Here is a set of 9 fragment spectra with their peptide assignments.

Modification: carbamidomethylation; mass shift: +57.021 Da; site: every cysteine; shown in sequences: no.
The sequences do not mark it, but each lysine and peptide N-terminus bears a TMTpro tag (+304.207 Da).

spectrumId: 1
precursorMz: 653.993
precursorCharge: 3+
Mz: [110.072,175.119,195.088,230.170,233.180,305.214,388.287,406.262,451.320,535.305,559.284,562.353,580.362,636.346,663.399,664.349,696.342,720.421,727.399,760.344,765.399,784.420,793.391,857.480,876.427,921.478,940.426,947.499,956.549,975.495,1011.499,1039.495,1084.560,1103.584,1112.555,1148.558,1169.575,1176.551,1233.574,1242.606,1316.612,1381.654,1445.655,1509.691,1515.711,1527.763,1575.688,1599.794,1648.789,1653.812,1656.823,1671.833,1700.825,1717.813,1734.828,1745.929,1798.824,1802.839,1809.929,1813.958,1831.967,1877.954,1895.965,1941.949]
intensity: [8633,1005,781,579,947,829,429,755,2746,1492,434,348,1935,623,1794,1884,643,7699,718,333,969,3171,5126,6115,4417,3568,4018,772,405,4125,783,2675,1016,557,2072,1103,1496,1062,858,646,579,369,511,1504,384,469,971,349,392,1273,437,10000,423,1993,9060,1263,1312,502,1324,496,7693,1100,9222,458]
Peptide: TEEEM(+15.99)VHGM(+15.99)EK, firm
Peak annotations:
* 110.072 = imm. H
* 305.214 = whole tag
* 406.262 = b1
* 451.320 = y1
* 535.305 = b2
* 562.353 = y2-H2O
* 580.362 = y2
* 636.346 = a3
* 663.399 = y3-CH4SO
* 664.349 = b3
* 720.421 = y4-CH4SO
* 727.399 = y3
* 765.399 = a4
* 784.420 = y4
* 793.391 = b4
* 857.480 = y5-CH4SO
* 876.427 = b5-CH4SO
* 921.478 = y5
* 940.426 = b5
* 956.549 = y6-CH4SO
* 975.495 = b6-CH4SO
* 1011.499 = a6
* 1039.495 = b6
* 1103.584 = y7-CH4SO
* 1112.555 = b7-CH4SO
* 1148.558 = a7
* 1169.575 = b8-CH4SO
* 1176.551 = b7
* 1233.574 = b8
* 1316.612 = b9-CH4SO
* 1445.655 = b10-CH4SO

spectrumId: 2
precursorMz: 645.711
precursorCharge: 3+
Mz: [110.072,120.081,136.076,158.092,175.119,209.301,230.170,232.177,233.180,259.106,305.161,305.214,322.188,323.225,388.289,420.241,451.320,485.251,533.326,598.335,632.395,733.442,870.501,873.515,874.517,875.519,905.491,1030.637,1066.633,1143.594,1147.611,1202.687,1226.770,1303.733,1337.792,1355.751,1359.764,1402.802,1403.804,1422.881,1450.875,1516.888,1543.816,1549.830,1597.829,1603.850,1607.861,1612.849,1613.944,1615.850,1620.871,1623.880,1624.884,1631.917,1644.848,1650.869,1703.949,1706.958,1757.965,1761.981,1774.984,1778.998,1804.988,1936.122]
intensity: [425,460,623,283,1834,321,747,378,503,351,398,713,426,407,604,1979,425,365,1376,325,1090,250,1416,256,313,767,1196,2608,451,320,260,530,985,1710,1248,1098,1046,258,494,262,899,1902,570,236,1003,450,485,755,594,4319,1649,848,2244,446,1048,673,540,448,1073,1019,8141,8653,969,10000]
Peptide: DLVTGDKLYFR, firm
Peak annotations:
* 120.081 = imm. F
* 136.076 = imm. Y
* 158.092 = y1-NH3
* 175.119 = y1
* 305.161 = y2-NH3
* 305.214 = whole tag
* 322.188 = y2
* 420.241 = b1
* 485.251 = y3
* 533.326 = b2
* 598.335 = y4
* 632.395 = b3
* 733.442 = b4
* 905.491 = b6
* 1030.637 = y5
* 1202.687 = y7
* 1303.733 = y8
* 1337.792 = b7
* 1402.802 = y9
* 1422.881 = a8
* 1450.875 = b8
* 1613.944 = b9

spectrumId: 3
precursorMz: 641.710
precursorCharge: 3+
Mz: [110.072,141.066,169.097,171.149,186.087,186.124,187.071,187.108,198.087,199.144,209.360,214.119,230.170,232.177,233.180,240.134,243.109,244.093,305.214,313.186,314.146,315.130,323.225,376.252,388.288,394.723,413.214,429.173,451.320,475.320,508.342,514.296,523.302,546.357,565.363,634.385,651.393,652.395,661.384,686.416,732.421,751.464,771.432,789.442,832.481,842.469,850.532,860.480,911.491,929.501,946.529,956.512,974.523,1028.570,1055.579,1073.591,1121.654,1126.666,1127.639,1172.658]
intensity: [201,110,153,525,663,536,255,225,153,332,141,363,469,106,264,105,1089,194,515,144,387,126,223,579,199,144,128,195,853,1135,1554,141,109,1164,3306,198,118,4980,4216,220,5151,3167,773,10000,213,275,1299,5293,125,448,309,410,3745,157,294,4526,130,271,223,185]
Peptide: AVADAGANVVVSGGK, firm
Peak annotations:
* 169.097 = VS-H2O internal
* 171.149 = VV-CO internal
* 186.087 = AN internal
* 186.124 = NV-CO internal
* 187.071 = AD internal
* 187.108 = VS internal
* 199.144 = VV internal
* 214.119 = NV internal
* 243.109 = GAN internal
* 244.093 = DAG internal
* 305.214 = whole tag
* 313.186 = NVV internal
* 314.146 = AGAN internal
* 315.130 = ADAG internal
* 376.252 = b1
* 451.320 = y1
* 475.320 = b2
* 508.342 = y2
* 546.357 = b3
* 565.363 = y3
* 634.385 = y4-H2O
* 652.395 = y4
* 661.384 = b4
* 732.421 = b5
* 751.464 = y5
* 771.432 = b6-H2O
* 789.442 = b6
* 832.481 = a7
* 842.469 = b7-H2O
* 850.532 = y6
* 860.480 = b7
* 946.529 = a8
* 956.512 = b8-H2O
* 974.523 = b8
* 1055.579 = b9-H2O
* 1073.591 = b9
* 1172.658 = b10

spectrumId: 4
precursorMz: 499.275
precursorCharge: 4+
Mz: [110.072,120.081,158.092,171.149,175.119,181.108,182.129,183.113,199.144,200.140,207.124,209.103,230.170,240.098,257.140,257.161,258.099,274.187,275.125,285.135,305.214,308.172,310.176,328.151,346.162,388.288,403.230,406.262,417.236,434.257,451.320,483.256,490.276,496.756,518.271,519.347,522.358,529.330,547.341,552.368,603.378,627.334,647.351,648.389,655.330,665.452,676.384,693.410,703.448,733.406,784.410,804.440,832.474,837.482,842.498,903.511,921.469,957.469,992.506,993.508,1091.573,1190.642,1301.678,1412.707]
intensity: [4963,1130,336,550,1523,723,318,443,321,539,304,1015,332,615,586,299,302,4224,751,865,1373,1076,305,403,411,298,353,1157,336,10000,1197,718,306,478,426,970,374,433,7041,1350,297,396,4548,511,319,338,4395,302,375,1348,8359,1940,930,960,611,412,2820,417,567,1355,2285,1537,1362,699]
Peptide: ELEQVVAHHFPEVR, firm
Peak annotations:
* 110.072 = imm. H
* 120.081 = imm. F
* 158.092 = y1-NH3
* 171.149 = VV-CO internal
* 175.119 = y1
* 181.108 = AH-CO internal
* 199.144 = VV internal
* 209.103 = AH internal
* 257.140 = HF-CO internal
* 257.161 = y2-NH3
* 274.187 = y2
* 275.125 = HH internal
* 285.135 = HF internal
* 305.214 = whole tag
* 308.172 = VAH internal
* 346.162 = AHH internal
* 403.230 = y3
* 406.262 = a1
* 434.257 = b1
* 483.256 = y12+++
* 496.756 = y8++
* 519.347 = a2
* 529.330 = b2-H2O
* 547.341 = b2
* 647.351 = y5
* 648.389 = a3
* 676.384 = b3
* 784.410 = y6
* 804.440 = b4
* 903.511 = b5
* 921.469 = y7
* 992.506 = y8
* 1091.573 = y9
* 1190.642 = y10
* 1301.678 = y11-NH3

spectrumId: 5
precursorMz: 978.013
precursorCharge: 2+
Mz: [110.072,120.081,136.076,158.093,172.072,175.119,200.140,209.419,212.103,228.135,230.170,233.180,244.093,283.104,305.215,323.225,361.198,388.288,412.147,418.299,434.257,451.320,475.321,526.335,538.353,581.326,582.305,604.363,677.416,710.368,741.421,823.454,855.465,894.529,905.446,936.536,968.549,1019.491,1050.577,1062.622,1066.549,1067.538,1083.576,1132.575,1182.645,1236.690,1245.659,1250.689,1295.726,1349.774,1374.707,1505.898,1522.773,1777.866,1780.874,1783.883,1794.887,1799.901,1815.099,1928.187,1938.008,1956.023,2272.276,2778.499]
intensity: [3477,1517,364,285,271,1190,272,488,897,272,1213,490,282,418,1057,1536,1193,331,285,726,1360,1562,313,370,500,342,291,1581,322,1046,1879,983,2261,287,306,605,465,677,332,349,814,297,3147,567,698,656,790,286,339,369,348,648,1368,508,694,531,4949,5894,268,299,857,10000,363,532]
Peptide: EFELLNSLTNEWR, firm
Peak annotations:
* 120.081 = imm. F
* 158.093 = y1-NH3
* 175.119 = y1
* 305.215 = whole tag
* 361.198 = y2
* 434.257 = b1
* 581.326 = b2
* 710.368 = b3
* 823.454 = b4
* 905.446 = y7
* 936.536 = b5
* 1019.491 = y8
* 1050.577 = b6
* 1132.575 = y9
* 1245.659 = y10
* 1250.689 = b8
* 1374.707 = y11

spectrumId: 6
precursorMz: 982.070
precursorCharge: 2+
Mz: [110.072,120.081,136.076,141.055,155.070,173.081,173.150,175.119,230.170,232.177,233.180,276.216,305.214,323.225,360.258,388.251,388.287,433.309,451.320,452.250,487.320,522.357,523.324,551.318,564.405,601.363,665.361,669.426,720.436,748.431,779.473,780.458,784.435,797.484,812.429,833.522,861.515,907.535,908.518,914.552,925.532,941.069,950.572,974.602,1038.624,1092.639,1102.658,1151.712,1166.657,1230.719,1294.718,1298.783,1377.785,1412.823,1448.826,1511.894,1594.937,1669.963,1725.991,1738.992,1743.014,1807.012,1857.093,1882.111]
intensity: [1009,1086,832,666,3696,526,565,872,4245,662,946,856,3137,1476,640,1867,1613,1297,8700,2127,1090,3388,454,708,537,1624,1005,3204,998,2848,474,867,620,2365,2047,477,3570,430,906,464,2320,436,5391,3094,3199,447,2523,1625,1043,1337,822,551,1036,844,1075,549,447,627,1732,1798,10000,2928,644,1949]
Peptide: M(+15.99)VNFLLQQFAK, firm
Peak annotations:
* 120.081 = imm. F
* 305.214 = whole tag
* 433.309 = y1-H2O
* 451.320 = y1
* 452.250 = b1
* 487.320 = b2-CH4SO
* 522.357 = y2
* 523.324 = a2
* 551.318 = b2
* 601.363 = b3-CH4SO
* 665.361 = b3
* 669.426 = y3
* 748.431 = b4-CH4SO
* 779.473 = y4-H2O
* 780.458 = y4-NH3
* 784.435 = a4
* 797.484 = y4
* 812.429 = b4
* 861.515 = b5-CH4SO
* 908.518 = y5-NH3
* 974.602 = b6-CH4SO
* 1038.624 = y6
* 1102.658 = b7-CH4SO
* 1151.712 = y7
* 1166.657 = b7
* 1230.719 = b8-CH4SO
* 1294.718 = b8
* 1298.783 = y8
* 1377.785 = b9-CH4SO
* 1412.823 = y9
* 1448.826 = b10-CH4SO
* 1511.894 = y10

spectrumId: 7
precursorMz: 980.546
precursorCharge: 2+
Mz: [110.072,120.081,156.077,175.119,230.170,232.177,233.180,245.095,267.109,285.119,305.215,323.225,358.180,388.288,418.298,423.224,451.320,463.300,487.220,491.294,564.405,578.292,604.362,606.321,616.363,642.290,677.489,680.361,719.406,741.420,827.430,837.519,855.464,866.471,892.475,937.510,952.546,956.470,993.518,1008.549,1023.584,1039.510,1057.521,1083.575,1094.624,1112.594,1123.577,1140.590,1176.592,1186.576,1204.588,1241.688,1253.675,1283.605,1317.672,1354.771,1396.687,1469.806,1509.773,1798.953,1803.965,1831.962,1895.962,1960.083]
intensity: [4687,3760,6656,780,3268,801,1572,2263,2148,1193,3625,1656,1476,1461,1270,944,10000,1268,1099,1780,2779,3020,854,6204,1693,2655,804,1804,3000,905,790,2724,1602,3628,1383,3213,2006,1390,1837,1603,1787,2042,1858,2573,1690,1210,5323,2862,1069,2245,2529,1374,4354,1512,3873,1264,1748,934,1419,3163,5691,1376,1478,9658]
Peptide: WDLFAADCLIK, firm
Peak annotations:
* 120.081 = imm. F
* 305.215 = whole tag
* 451.320 = y1
* 463.300 = a1
* 491.294 = b1
* 564.405 = y2
* 606.321 = b2
* 677.489 = y3
* 719.406 = b3
* 837.519 = y4
* 866.471 = b4
* 937.510 = b5
* 952.546 = y5
* 1008.549 = b6
* 1023.584 = y6
* 1094.624 = y7
* 1123.577 = b7
* 1241.688 = y8
* 1283.605 = b8
* 1354.771 = y9
* 1396.687 = b9
* 1469.806 = y10
* 1509.773 = b10
* 1960.083 = prec

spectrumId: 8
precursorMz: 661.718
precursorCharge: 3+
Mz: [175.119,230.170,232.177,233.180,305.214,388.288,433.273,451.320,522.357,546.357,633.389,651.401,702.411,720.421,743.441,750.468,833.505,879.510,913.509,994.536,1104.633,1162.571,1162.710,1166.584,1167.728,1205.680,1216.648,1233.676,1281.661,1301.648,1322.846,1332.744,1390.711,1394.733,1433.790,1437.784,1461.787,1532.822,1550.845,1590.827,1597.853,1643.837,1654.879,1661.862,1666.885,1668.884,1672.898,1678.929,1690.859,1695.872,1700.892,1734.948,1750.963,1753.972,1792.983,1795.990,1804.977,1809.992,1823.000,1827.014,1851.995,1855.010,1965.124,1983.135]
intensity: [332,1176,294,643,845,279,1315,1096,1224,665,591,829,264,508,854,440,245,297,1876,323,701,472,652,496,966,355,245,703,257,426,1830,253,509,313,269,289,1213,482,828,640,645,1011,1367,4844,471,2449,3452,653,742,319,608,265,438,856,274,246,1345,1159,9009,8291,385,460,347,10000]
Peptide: QISSLRDEVEAK, firm
Peak annotations:
* 305.214 = whole tag
* 433.273 = b1
* 451.320 = y1
* 522.357 = y2
* 546.357 = b2
* 633.389 = b3
* 651.401 = y3
* 702.411 = b4-H2O
* 720.421 = b4
* 750.468 = y4
* 833.505 = b5
* 879.510 = y5
* 994.536 = y6
* 1104.633 = b7
* 1205.680 = a8
* 1216.648 = b8-NH3
* 1233.676 = b8
* 1332.744 = b9
* 1433.790 = a10
* 1437.784 = y10
* 1461.787 = b10
* 1532.822 = b11
* 1983.135 = prec

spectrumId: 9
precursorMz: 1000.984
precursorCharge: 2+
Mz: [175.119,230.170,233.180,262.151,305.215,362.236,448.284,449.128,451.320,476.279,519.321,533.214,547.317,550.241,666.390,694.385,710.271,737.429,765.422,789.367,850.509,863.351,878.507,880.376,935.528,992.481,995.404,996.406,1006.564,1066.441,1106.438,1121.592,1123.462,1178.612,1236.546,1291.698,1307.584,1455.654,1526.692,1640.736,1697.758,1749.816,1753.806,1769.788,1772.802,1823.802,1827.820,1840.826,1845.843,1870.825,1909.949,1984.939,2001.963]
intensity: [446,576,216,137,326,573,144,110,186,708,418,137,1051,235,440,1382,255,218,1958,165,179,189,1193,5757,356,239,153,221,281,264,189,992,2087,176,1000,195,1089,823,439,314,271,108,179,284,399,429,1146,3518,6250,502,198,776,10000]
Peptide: GNAFAIGADGLCCQSR, firm
Peak annotations:
* 175.119 = y1
* 262.151 = y2
* 305.215 = whole tag
* 362.236 = b1
* 448.284 = a2
* 449.128 = CCQ internal
* 476.279 = b2
* 519.321 = a3
* 533.214 = y4-NH3
* 547.317 = b3
* 550.241 = y4
* 666.390 = a4
* 694.385 = b4
* 710.271 = y5
* 737.429 = a5
* 765.422 = b5
* 850.509 = a6
* 863.351 = y7-NH3
* 878.507 = b6
* 880.376 = y7
* 935.528 = b7
* 995.404 = y8
* 1006.564 = b8
* 1066.441 = y9
* 1106.438 = y10-NH3
* 1121.592 = b9
* 1123.462 = y10
* 1178.612 = b10
* 1236.546 = y11
* 1291.698 = b11
* 1307.584 = y12

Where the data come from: The sample analysed here came from Python bivittatus. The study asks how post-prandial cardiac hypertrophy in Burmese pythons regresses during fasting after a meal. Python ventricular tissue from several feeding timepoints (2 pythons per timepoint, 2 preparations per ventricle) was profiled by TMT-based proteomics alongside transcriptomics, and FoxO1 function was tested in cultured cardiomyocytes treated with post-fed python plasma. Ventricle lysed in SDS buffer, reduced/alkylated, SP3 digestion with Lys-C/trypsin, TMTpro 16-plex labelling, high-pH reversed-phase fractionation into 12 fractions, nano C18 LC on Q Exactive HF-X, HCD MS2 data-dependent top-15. The proteins were cleaved with trypsin. Source instrument: Q Exactive HF-X. Fragments with a clear isotope pattern were recalculated as singly charged ions.